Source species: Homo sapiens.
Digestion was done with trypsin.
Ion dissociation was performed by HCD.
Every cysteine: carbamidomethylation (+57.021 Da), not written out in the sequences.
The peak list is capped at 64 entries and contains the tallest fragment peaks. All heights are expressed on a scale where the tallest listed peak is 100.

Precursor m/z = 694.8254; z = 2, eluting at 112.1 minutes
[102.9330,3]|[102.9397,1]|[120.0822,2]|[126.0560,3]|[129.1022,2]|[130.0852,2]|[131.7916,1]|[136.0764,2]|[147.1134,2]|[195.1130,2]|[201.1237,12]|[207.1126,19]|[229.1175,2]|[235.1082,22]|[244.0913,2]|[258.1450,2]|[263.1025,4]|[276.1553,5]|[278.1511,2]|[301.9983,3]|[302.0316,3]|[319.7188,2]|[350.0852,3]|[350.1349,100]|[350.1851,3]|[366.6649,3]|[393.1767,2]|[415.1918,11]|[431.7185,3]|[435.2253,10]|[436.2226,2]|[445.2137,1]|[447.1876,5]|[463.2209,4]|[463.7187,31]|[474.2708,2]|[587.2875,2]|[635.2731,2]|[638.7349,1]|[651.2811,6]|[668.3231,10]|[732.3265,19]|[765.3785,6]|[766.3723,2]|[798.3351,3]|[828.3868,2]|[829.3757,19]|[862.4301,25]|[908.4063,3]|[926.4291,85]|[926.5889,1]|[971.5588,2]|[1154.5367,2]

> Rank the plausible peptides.
SFDIPPPPM[+15.9949]DEK
Match probability: 0.99
Not ruled out: none found

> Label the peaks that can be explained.
y1 +K at 147.1134; y2 +E at 276.1553; y5 +PM[+15.9949]D at 635.2731; y6 +P at 732.3265; y6++ at 366.6649; y7 +P at 829.3757; y7++ at 415.1918; y8 +P at 926.4291; y8++ at 463.7187; y10 +DI at 1154.5367; b2 +SF at 235.1082; b3 +D at 350.1349; b4 +I at 463.2209; y1-H2O at 129.1022; y1-NH3 at 130.0852; y2-H2O at 258.1450; y6-CH4SO at 668.3231; y7-CH4SO at 765.3785; y8-CH4SO at 862.4301; y8-CH4SO++ at 431.7185; a2 at 207.1126; a4 at 435.2253; internal PP at 195.1130; internal DI-CO at 201.1237; internal DI at 229.1175; internal FD at 263.1025; internal PPPPM[+15.9949]D at 651.2811; Imm-F at 120.0822

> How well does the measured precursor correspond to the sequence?
m/z calculated: 694.8238. Resulting error: +2.4 ppm.

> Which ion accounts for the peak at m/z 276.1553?
m/z 276.1553 corresponds to y2, i.e. the last 2 residues (EK), charge 1+.

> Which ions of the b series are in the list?
b2, b3 and b4.

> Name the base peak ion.
mz=350.1349; ion=b3; description=the first 3 residues (SFD), charge 1+